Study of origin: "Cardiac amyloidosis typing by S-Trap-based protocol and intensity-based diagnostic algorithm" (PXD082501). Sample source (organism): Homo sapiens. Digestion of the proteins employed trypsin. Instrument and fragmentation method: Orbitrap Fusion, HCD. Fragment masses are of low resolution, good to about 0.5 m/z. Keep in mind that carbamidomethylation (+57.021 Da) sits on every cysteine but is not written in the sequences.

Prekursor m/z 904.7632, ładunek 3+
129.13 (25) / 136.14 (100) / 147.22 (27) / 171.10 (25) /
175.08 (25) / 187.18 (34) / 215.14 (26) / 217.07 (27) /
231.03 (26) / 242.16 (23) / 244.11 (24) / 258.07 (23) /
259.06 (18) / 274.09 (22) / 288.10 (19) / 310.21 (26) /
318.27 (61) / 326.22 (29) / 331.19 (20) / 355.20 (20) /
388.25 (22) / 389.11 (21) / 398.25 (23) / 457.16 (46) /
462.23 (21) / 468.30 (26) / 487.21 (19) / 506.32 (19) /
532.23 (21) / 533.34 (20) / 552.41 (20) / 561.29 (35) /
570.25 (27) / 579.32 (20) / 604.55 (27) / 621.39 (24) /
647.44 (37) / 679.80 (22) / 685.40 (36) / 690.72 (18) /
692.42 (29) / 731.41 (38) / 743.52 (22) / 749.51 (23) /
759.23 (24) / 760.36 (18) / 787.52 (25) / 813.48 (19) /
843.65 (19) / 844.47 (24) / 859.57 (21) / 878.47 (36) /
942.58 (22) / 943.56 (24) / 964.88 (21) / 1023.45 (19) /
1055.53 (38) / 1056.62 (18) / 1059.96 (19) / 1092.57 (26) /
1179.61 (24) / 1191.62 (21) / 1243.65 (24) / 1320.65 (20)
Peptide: AADGTYILN[+0.9840]GDYTLSTLEQDIM[+15.9949]YK, probability 90%
PTMs: deamidation on N9 and oxidation on M22; Elemental formula: C119H182N26O44S; Calculated mass: 2711.2524 Da; Mass error: +5.7 ppm; Backbone bonds with an ion: 13 of 23; Organism: Homo sapiens
Ions assigned:
147.22	y1 +K
310.21	y2 +Y
457.16	y3 +M[+15.9949]
570.25	y4 +I
685.40	y5 +D
813.48	y6 +Q
942.58	y7 +E
1055.53	y8 +L
1243.65	y10 +ST
258.07	b3 +AAD
579.32	b6 +GTY
692.42	b7 +I
1092.57	b11
129.13	y1-H2O
859.57	y14-H2O++
398.25	b5-H2O
561.29	b6-H2O
787.52	b8-H2O
388.25	a5
136.14	imm(Y)
1056.62	y8 M+1